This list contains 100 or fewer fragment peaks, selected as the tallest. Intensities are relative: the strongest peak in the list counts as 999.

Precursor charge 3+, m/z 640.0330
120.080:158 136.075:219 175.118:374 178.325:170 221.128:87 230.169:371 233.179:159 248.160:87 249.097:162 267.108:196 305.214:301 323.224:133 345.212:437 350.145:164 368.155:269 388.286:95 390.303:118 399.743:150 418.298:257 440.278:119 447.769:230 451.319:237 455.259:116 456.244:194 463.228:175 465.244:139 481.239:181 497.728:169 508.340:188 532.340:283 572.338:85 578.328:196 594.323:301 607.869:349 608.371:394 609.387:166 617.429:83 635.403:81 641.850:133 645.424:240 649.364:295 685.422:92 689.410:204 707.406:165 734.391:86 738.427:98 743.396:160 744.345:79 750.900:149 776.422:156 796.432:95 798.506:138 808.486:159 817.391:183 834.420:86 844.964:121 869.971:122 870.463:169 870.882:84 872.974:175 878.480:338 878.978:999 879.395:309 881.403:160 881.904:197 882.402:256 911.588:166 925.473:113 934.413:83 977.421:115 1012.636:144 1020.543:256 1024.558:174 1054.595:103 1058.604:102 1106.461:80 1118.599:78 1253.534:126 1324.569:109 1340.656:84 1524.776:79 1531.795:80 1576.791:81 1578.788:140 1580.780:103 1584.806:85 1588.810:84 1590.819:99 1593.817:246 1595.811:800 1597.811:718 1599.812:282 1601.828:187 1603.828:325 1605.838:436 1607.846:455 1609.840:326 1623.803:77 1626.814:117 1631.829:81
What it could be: {"[+304.2071]-INLYTDRETGK[+304.2071]": "90%"}
Modifications: a TMTpro tag on the N-terminus and a TMTpro tag on K11
Matched intensity: 15%
Cleavages seen: 9 of 10
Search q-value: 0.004
Protein: RNA-binding protein FUS (FUS, P35637)
Position in protein: 322-332
Precursor neutral mass: 1917.077 Da
Order taken from the database: T5-D6
Identified fragments: 136.08 [immonium Y], 305.21 [intact tag], 390.30 [a1], 418.30 [b1], 447.77 [y5²⁺], 451.32 [y1], 508.34 [y2], 532.34 [b2], 609.39 [y3], 617.43 [a3], 645.42 [b3], 734.39 [b10²⁺], 738.43 [y4], 750.90 [y10²⁺], 808.49 [b4], 1024.56 [b6]

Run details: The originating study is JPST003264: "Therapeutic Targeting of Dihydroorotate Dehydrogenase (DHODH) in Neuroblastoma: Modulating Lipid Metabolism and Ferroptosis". Material from Homo sapiens was analysed. Sample conditions: strain: SK-N-BE(2)C; material: cells; medium: DMEM with 10% fetal bovine serum; mixed conditions: Regorafenib vs DMSO vehicle, DHODH shRNA knockdown vs LacZ control; fraction: fraction 7. The protease here was trypsin. Mass spectrometer Orbitrap Fusion Lumos, fragmentation HCD.